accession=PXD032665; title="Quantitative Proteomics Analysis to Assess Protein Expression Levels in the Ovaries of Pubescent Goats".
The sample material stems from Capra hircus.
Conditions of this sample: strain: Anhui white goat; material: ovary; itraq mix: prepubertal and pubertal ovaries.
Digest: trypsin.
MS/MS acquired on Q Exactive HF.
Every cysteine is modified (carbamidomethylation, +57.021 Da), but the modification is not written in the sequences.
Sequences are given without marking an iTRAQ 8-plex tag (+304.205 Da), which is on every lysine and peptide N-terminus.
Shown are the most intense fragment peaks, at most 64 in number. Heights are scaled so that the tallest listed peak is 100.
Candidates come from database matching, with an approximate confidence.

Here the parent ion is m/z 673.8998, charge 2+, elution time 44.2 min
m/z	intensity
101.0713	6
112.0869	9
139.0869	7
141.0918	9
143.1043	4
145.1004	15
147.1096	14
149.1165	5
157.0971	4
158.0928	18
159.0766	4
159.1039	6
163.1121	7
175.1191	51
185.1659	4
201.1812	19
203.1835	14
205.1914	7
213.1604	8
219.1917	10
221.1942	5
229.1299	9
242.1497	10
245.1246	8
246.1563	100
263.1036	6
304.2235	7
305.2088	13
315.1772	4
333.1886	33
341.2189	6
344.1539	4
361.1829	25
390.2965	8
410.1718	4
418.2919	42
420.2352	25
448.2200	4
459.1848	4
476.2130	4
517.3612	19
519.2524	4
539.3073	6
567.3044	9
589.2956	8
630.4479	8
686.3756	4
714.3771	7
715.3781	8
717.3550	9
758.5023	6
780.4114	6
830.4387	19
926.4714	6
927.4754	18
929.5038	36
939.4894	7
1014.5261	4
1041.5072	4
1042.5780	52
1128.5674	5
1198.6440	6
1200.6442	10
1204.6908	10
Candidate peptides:
#1 IVLQIDN[Deamidated]AR | 98%
Modifications: deamidation on N7
Chemical formula: C52[13C]7H103N16[15N]O18
Calculated mass: 1345.7872 Da
Bond coverage: 8 of 8
Residues the ladder does not order: none
Fragment ions:
101.0713: immonium Q
112.0869: immonium R-NH3
158.0928: y1-NH3
175.1191: y1
185.1659: int. VL-CO
213.1604: int. VL
229.1299: y2-NH3
242.1497: int. LQ
246.1563: y2
341.2189: int. VLQ
344.1539: y3-NH3
361.1829: y3
390.2965: a1
418.2919: b1
459.1848: y4-NH3
476.2130: y4
517.3612: b2
589.2956: y5
630.4479: b3
717.3550: y6
758.5023: b4
830.4387: y7
929.5038: y8